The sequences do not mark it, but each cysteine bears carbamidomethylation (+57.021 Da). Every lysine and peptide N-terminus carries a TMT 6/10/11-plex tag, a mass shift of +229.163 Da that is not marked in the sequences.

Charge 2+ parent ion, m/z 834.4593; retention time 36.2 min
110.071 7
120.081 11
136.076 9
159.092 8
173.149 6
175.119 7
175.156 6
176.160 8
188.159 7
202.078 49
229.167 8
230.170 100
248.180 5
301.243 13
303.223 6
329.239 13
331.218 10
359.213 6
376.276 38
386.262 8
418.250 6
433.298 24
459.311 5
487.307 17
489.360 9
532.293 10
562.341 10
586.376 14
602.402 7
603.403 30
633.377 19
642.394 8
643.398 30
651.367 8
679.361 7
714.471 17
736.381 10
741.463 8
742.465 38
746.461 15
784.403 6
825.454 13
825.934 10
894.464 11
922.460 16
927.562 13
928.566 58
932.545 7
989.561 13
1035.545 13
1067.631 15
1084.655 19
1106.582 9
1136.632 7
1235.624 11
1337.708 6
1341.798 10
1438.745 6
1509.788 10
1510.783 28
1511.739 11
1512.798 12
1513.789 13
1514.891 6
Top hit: TSNFGWLAEGK
Probability correct: 0.99
Calculated mass: 1666.9085 Da; Precursor mass error: -2.6 ppm; Matched intensity: 41%; Observed mass: 1666.904 Da; Specificity: one end was not made by the enzyme; Order not fixed by the main ion series: none
Labelled peaks: 376.276 is y1, 433.298 is y2, 562.341 is y3, 633.377 is y4, 746.461 is y5, 932.545 is y6, 989.561 is y7, 1136.632 is y8, 1337.708 is y10, 331.218 is b1, 418.250 is b2, 532.293 is b3, 679.361 is b4, 736.381 is b5, 922.460 is b6, 1035.545 is b7, 1106.582 is b8, 1235.624 is b9, 303.223 is a1, 651.367 is a4, 894.464 is a6, 825.454 is p-H2O^2, 120.081 is imm F, 159.092 is imm W, 230.170 is tag ion

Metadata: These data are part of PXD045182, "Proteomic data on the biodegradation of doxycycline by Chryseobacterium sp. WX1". The sample originates from Chryseobacterium sp. P567. The sample: strain: WX1; material: cells; time: 24 h; medium: doxycycline degradation medium. Digest: trypsin. Instrument: Orbitrap Exploris 480 (fragmentation by HCD).